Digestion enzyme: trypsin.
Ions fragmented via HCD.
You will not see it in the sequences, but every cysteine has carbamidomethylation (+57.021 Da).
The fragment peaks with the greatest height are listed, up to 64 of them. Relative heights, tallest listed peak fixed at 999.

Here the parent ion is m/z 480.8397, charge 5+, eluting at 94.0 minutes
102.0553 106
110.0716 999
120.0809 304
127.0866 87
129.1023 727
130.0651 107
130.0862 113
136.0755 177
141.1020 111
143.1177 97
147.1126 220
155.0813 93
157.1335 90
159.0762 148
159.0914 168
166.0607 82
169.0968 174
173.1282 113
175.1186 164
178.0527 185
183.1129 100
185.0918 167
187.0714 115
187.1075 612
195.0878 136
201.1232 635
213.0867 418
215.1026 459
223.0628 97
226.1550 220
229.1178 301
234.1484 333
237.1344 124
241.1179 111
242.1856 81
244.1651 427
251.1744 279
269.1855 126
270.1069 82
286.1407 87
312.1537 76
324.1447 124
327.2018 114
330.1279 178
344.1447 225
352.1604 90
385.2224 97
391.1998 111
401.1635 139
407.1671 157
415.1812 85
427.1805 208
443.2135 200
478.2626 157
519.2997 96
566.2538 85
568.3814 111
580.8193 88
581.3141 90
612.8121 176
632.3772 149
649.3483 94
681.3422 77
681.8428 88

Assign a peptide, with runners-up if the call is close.
* VDIDAPDVDVHGPDWHLKM[Oxidation]PK 0.99

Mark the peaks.
110.07 -> H immonium | 129.10 -> y1-H2O | 130.09 -> y1-NH3 | 147.11 -> y1 | 159.09 -> W immonium | 187.11 -> a2 | 215.10 -> b2 | 226.16 -> y2-H2O | 244.17 -> y2 | 270.11 -> GPD internal | 312.15 -> PDV internal | 327.20 -> y3-CH4SO | 330.13 -> DVD internal | 344.14 -> DID internal | 352.16 -> DVH internal | 385.22 -> y6++ | 391.20 -> y3 | 407.17 -> HGPD internal | 415.18 -> DIDA internal | 427.18 -> PDVD internal | 443.21 -> b4 | 478.26 -> y7++ | 519.30 -> y4 | 568.38 -> y5-CH4SO | 612.81 -> y10++ | 632.38 -> y5 | 681.34 -> y11++ | 681.84 -> y11++ isotope

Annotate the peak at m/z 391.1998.
The ion at m/z 391.1998 is y3, corresponding to the last 3 residues (MPK), charge 1+.

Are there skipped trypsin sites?
1, namely after K18.

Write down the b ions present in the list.
b2 and b4.